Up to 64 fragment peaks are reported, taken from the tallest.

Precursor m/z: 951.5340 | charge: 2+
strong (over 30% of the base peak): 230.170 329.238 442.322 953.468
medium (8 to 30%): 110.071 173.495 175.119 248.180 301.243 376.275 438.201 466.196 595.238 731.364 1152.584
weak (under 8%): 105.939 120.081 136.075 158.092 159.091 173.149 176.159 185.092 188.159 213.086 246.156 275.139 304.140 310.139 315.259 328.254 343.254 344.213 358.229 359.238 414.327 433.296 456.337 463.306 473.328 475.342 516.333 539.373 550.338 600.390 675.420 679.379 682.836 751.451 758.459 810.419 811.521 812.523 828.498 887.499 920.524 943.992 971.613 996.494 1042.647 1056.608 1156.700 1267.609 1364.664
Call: [TMT6plex]-VLPPNGVWMESSK[TMT6plex] (prob. 0.99)
Mods: a TMT 6/10/11-plex tag on the N-terminus and a TMT 6/10/11-plex tag on K13
Molecular formula: C81[13C]8H142N18[15N]2O23S
Monoisotopic mass: 1901.0487 Da
Error: +2.5 ppm
Protein match: Acyl-CoA thioesterase 9 (ACOT9, A0A8W4FG64)
Protein positions: 299-311
Precursor neutral mass: 1901.053 Da
What each peak is: {"y1": 376.28, "y2": 463.31, "y3": 550.34, "y4": 679.38, "y5": 810.42, "y6": 996.49, "y8": 1152.58, "b1": 329.24, "b2": 442.32, "b3": 539.37, "a1": 301.24, "a2": 414.33, "Imm-W": 159.09, "whole tag": 230.17}

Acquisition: The origin of the sample is Sus scrofa domesticus. Sample conditions: strain: Large White; material: myocardial tissue. Proteolysis was carried out with trypsin. Instrument: Orbitrap Fusion; fragmentation: HCD.